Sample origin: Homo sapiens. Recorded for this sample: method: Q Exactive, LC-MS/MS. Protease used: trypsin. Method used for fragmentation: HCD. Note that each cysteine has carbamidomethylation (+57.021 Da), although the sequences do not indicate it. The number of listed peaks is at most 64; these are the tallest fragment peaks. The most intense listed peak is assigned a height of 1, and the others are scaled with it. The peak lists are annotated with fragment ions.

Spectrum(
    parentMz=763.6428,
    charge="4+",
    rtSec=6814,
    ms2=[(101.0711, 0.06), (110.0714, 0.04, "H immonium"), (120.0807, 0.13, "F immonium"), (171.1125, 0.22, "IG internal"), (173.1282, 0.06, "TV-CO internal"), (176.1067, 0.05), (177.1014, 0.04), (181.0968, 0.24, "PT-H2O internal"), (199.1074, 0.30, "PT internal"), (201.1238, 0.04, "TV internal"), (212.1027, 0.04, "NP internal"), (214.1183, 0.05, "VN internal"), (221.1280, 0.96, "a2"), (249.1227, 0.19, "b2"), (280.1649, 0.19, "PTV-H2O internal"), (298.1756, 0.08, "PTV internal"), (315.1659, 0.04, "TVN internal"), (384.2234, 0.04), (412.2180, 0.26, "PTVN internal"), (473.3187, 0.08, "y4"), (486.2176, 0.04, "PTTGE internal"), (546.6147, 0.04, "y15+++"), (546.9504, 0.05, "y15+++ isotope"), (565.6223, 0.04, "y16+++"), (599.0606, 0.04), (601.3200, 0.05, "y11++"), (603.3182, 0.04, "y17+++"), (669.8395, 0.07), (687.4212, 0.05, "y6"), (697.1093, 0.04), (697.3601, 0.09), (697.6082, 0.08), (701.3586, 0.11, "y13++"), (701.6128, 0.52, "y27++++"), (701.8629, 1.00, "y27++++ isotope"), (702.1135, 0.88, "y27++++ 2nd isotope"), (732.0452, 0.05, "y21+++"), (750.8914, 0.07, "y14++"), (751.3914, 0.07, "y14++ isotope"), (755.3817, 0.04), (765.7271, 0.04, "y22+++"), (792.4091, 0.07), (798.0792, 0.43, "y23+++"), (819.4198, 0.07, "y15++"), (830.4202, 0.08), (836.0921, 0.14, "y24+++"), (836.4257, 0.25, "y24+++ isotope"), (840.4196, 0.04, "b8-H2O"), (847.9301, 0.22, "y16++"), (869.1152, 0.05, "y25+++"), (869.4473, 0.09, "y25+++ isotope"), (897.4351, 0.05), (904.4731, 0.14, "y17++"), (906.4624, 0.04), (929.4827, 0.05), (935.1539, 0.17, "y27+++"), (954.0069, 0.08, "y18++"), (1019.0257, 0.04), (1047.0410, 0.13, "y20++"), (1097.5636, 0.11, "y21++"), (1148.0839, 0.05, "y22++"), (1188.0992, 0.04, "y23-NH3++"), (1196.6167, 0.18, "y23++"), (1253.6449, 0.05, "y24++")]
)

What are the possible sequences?
TFPTVNPTTGEVIGHVAEGDRADVDRAVK
Match probability: 99%